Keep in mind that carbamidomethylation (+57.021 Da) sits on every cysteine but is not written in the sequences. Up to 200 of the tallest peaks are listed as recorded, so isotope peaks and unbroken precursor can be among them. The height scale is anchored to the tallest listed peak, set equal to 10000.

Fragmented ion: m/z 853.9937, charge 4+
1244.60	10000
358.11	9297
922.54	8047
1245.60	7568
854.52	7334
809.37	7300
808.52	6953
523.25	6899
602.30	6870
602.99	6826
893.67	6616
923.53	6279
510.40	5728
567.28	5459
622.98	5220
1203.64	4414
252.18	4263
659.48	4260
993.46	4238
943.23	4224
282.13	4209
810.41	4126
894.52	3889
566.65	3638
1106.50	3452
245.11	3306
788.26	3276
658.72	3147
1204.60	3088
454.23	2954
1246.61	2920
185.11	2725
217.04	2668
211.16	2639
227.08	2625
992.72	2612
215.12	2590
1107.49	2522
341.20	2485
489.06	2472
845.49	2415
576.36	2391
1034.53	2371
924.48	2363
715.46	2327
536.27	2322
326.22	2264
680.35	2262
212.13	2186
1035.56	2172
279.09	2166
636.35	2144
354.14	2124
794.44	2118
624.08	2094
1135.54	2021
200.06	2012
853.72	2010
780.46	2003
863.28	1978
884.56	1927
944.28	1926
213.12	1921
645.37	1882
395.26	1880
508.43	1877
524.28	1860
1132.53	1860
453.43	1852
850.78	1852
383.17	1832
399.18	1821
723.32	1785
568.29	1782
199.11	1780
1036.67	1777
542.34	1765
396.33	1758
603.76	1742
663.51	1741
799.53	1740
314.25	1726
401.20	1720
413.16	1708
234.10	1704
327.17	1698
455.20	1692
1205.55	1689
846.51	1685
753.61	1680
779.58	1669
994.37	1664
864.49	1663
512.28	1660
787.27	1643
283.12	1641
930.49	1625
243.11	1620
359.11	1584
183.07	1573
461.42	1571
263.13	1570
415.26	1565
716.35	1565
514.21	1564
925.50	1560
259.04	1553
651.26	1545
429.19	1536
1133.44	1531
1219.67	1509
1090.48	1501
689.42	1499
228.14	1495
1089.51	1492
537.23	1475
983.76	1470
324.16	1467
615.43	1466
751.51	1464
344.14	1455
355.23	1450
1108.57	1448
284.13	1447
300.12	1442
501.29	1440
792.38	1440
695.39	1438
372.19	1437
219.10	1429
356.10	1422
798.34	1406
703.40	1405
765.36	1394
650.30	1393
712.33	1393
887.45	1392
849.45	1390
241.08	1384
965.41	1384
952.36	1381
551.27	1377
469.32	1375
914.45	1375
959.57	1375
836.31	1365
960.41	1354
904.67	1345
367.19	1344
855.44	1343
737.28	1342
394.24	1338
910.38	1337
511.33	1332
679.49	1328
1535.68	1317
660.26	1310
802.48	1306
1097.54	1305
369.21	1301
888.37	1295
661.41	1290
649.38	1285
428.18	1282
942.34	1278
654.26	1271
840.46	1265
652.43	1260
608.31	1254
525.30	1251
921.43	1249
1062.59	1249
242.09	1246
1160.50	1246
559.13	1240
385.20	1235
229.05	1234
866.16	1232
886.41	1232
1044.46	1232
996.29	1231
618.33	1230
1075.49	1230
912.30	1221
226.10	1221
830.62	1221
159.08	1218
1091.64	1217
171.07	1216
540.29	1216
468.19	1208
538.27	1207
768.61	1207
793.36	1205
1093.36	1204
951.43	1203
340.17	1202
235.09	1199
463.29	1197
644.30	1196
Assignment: NPELLLEIPLALLVVGLGGGSLPLFVHDHFPK(+8) 0.98
Modified residues: a heavy SILAC label on K32
Formula: C157[13C]6H258N36[15N]2O41
Theoretical neutral mass: 3411.9414 Da
Precursor mass error: +1.3 ppm
Protein's organism: Homo sapiens
Precursor neutral mass: 3411.946 Da
Peak annotations: 252.18 y2+, 399.18 y3+, 536.27 y4+, 651.26 y5+, 788.26 y6+, 887.45 y7+, 1034.53 y8+, 1244.60 y10+, 622.98 y10++, 808.52 y15++, 893.67 y17++, 943.23 y18++, 992.72 y19++, 341.20 b3+, 454.23 b4+, 567.28 b5+, 680.35 b6+, 809.37 b7+, 922.54 b8+, 1203.64 b11+, 234.10 y2-H2O+, 792.38 b7-NH3+, 568.29 b5+ iso1, 810.41 b7+ iso1, 1204.60 b11+ iso1, 1245.60 y10+ iso1

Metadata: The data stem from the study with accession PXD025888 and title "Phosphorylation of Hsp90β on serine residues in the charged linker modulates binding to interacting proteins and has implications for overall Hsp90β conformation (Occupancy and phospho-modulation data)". Derived from Homo sapiens. Spectrometer: Orbitrap Fusion. Expect fragment mass errors of up to 0.5 m/z.